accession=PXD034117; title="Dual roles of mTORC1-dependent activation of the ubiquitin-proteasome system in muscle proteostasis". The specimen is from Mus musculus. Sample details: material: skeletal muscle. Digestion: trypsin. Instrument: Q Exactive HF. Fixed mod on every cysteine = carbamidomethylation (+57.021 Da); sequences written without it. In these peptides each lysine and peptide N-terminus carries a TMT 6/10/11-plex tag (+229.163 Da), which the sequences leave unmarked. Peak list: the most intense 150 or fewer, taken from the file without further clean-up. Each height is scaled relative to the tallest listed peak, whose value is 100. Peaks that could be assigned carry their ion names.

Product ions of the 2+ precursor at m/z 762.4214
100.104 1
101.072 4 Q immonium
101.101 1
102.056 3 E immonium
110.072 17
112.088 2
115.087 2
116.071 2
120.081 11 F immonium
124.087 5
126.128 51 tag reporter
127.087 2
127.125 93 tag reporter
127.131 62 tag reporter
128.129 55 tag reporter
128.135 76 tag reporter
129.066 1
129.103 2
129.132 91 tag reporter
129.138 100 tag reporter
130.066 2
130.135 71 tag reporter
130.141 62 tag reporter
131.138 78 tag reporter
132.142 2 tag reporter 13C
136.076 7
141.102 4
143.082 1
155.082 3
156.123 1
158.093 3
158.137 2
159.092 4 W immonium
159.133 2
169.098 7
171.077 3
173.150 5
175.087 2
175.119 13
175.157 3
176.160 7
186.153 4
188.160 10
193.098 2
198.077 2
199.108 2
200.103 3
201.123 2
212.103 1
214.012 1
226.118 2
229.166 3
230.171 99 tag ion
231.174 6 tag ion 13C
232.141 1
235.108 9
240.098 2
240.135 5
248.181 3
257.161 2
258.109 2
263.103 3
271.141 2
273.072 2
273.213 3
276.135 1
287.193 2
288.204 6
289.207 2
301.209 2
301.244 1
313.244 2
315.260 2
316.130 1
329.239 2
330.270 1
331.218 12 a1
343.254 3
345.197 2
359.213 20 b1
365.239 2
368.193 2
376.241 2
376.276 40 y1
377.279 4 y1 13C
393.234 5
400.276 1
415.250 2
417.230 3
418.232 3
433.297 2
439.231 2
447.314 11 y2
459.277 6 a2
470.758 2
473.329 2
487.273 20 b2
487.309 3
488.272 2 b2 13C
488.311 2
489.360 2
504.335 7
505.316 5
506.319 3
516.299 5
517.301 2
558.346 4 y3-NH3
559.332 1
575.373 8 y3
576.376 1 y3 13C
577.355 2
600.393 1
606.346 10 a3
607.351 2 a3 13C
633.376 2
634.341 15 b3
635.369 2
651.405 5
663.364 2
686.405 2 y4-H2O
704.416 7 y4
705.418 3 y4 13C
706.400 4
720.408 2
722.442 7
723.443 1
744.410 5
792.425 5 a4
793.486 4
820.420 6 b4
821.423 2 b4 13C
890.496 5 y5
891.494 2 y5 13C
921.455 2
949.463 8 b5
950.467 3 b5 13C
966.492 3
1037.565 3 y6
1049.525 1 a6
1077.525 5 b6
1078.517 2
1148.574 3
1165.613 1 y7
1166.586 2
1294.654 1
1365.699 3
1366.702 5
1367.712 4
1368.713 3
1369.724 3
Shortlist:
* EQFWEQAK | 99%
Elemental formula: C65[13C]8H108N14[15N]2O19
Calculated monoisotopic mass: 1522.8186 Da
Error: +6.3 ppm
Explained intensity: 77%
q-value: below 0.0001
Precursor neutral mass: 1522.828 Da
Order taken from the database: none